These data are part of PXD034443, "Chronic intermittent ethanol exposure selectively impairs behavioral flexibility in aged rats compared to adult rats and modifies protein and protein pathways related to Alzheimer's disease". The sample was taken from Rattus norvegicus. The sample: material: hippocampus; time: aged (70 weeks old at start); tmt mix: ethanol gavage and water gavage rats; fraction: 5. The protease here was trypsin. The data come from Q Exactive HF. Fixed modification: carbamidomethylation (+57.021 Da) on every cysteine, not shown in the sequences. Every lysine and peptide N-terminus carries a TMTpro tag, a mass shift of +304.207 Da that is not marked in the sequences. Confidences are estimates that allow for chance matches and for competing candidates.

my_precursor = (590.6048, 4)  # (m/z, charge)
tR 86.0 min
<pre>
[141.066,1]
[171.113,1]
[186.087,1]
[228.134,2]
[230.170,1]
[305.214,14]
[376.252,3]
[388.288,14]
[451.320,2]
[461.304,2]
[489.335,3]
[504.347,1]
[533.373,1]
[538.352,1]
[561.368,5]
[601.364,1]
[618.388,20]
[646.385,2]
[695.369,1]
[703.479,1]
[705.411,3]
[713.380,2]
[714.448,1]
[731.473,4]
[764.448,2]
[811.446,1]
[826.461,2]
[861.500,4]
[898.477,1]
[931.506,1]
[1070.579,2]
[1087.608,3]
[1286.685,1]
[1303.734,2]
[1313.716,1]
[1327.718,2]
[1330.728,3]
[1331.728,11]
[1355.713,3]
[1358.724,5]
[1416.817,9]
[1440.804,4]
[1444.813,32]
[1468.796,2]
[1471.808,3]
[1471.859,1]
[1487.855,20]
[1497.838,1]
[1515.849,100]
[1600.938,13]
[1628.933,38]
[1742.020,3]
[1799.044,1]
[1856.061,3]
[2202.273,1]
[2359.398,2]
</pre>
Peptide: none found
Neutral mass: 2358.390 Da